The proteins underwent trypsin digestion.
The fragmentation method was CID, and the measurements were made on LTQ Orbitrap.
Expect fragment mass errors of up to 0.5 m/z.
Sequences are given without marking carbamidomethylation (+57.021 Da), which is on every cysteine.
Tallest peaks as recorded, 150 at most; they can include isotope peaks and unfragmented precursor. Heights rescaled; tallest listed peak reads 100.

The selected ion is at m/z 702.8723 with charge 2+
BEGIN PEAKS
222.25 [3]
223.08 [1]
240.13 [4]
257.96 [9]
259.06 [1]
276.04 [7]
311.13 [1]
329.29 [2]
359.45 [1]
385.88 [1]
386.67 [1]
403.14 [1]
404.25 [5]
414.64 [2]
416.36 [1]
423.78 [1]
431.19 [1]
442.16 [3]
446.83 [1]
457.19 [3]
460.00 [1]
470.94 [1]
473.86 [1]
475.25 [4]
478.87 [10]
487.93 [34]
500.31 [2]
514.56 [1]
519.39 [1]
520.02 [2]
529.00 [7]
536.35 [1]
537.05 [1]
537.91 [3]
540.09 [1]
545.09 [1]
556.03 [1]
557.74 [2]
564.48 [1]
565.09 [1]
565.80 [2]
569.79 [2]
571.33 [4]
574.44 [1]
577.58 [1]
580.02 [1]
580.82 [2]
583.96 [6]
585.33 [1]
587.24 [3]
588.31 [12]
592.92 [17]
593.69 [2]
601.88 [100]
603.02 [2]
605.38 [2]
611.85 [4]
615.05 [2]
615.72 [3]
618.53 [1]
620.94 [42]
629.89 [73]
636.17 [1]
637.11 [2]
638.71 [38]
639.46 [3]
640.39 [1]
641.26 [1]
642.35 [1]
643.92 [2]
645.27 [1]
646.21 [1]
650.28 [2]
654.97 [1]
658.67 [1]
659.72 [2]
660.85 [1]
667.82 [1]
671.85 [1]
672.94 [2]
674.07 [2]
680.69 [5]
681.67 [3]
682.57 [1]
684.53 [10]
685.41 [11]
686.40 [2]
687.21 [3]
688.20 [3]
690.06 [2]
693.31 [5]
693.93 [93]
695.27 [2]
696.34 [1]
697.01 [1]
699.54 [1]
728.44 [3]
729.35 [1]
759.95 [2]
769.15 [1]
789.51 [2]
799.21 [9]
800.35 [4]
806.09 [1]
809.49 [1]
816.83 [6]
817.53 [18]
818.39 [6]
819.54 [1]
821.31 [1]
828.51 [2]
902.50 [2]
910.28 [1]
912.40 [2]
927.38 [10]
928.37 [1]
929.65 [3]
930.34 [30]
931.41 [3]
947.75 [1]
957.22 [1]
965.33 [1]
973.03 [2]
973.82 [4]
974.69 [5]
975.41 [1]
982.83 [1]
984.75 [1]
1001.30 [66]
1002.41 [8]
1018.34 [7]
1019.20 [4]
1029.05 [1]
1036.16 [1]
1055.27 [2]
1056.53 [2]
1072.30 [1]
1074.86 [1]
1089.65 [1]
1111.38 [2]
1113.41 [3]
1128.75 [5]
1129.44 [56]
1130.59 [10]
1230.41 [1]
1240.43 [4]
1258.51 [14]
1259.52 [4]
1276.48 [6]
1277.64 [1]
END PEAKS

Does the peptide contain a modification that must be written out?
No, none to report.

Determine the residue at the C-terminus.
Lysine, K.

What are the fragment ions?
276.04 → y2 +EK
404.25 → y3 +K
475.25 → y4 +A
588.31 → y5 +L
487.93 → y8^2 +RTE
601.88 → y10^2 +LD
587.24 → b5
688.20 → b6 +T
930.34 → b8 +EL
1001.30 → b9 +A
1129.44 → b10 +K
1258.51 → b11 +E
629.89 → b11^2
257.96 → y2-H2O
457.19 → y4-H2O
571.33 → y5-NH3
478.87 → y8-H2O^2
592.92 → y10-H2O^2
799.21 → b7-H2O
1240.43 → b11-H2O
693.93 → p-H2O^2
931.41 → b8 iso1
1002.41 → b9 iso1
1130.59 → b10 iso1
1259.52 → b11 iso1

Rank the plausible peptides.
SDLDRTELAKEK (very strong)

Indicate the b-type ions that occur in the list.
b5, b6, b8, b9, b10 and b11.